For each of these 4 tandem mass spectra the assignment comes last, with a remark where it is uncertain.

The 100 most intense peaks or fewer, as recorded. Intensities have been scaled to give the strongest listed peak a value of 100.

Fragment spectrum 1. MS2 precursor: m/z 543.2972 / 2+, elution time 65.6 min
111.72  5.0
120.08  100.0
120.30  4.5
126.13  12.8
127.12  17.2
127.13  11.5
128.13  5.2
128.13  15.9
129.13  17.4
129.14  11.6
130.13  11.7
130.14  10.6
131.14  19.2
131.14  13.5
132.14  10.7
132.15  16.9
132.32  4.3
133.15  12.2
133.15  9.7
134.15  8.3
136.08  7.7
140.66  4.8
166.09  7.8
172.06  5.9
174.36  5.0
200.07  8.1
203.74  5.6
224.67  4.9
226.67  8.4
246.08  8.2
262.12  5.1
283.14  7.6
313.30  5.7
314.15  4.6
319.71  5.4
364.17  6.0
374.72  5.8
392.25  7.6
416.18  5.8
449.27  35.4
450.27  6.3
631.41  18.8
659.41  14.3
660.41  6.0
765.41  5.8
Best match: (tmtpro)-SGPLFNF 95%
Source protein: Protein FAM50A (FAM50A, Q14320) | Species: Homo sapiens | Cleavage: one end was not made by the enzyme
Marked peaks:
120.08  imm F
126.13  tag reporter
127.12  tag reporter
127.13  tag reporter
128.13  tag reporter
128.13  tag reporter
129.13  tag reporter
129.14  tag reporter
130.13  tag reporter
130.14  tag reporter
131.14  tag reporter
131.14  tag reporter
132.14  tag reporter
132.15  tag reporter
133.15  tag reporter
133.15  tag reporter
134.15  tag reporter
166.09  y_1
262.12  y_2-H2O
392.25  b_1
449.27  b_2
450.27  b_2 M+1
631.41  a_4
659.41  b_4
660.41  b_4 M+1

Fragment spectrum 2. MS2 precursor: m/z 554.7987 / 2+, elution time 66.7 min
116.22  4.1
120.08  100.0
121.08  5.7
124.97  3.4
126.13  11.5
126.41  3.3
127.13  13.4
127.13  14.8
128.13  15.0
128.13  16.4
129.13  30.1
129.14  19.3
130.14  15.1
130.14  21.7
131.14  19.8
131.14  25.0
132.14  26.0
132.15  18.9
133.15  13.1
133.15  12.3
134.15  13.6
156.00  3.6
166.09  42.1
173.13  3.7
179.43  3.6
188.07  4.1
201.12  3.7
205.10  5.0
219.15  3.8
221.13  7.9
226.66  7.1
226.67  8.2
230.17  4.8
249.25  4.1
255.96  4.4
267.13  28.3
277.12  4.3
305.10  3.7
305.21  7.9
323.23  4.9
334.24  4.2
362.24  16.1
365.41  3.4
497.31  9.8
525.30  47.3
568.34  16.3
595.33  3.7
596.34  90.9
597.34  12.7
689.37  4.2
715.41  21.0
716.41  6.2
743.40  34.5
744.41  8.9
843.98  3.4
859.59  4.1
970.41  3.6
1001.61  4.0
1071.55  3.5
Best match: (tmtpro)-GYAFVTF 98%
Cleavage: one end was not made by the enzyme
Marked peaks:
120.08  imm F
121.08  imm F M+1
126.13  tag reporter
127.13  tag reporter
127.13  tag reporter
128.13  tag reporter
128.13  tag reporter
129.13  tag reporter
129.14  tag reporter
130.14  tag reporter
130.14  tag reporter
131.14  tag reporter
131.14  tag reporter
132.14  tag reporter
132.15  tag reporter
133.15  tag reporter
133.15  tag reporter
134.15  tag reporter
166.09  y_1
173.13  int VT-CO
201.12  int VT
267.13  y_2
305.21  whole tag
334.24  a_1
362.24  b_1
497.31  a_2
525.30  b_2
568.34  a_3
596.34  b_3
597.34  b_3 M+1
715.41  a_4
716.41  a_4 M+1
743.40  b_4
744.41  b_4 M+1

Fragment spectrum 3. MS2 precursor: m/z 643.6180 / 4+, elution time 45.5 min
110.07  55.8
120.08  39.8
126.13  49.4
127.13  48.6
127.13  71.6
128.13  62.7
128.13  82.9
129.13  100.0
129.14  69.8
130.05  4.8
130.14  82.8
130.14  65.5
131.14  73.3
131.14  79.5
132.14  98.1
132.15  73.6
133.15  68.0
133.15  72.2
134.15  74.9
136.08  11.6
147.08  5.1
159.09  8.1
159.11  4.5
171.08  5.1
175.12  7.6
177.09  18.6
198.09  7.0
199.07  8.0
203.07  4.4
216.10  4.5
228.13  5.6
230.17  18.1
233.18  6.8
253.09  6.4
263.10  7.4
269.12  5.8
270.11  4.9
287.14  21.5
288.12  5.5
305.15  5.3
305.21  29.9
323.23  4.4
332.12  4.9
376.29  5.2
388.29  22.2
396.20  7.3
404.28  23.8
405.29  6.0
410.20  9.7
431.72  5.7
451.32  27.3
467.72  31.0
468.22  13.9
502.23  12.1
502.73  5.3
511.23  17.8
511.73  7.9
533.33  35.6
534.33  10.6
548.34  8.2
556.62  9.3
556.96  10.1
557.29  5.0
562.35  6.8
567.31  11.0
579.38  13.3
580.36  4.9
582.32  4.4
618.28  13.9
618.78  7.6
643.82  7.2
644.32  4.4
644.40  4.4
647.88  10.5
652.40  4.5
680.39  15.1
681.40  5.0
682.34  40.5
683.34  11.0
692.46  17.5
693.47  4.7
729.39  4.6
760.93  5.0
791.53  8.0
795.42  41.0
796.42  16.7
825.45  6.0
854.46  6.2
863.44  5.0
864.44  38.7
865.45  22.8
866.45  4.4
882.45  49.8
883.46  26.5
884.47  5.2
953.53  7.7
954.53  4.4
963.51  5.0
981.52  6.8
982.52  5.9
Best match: (tmtpro)-FDDHDSVDK(tmtpro)IVIQK(tmtpro) 99%
Cleavage: one end was not made by the enzyme
Marked peaks:
110.07  imm H
120.08  imm F
126.13  tag reporter
127.13  tag reporter
127.13  tag reporter
128.13  tag reporter
128.13  tag reporter
129.13  tag reporter
129.14  tag reporter
130.14  tag reporter
130.14  tag reporter
131.14  tag reporter
131.14  tag reporter
132.14  tag reporter
132.15  tag reporter
133.15  tag reporter
133.15  tag reporter
134.15  tag reporter
305.21  whole tag
410.20  b_4^2
451.32  y_1
467.72  b_5^2
468.22  b_5^2 M+1
502.23  b_6-H2O^2
502.73  b_6-H2O^2 M+1
511.23  b_6^2
511.73  b_6^2 M+1
556.62  b_9^3
556.96  b_9^3 M+1
557.29  b_9^3 M+2
562.35  y_2-NH3
567.31  b_2
579.38  y_2
618.28  b_8^2
618.78  b_8^2 M+1
682.34  b_3
683.34  b_3 M+1
692.46  y_3
693.47  y_3 M+1
791.53  y_4
882.45  b_10-NH3^2

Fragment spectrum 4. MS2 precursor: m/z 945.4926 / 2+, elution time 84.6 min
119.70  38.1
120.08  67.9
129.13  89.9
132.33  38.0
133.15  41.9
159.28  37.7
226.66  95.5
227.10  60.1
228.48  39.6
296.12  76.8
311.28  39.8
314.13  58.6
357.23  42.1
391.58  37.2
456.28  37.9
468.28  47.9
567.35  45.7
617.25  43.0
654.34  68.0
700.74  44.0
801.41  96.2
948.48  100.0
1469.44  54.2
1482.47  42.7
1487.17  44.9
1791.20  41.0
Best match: (tmtpro)-YGEFFPVPESILTS 70% or anything else 30%
Marked peaks:
120.08  imm F
129.13  tag reporter
133.15  tag reporter
296.12  int PES-H2O
314.13  int PES
468.28  b_1
654.34  b_3
801.41  b_4
948.48  b_5

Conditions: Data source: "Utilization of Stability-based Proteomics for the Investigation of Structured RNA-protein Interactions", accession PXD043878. The biological material was derived from Homo sapiens. The protease here was trypsin. Data were collected with HCD fragmentation on Orbitrap Exploris 480.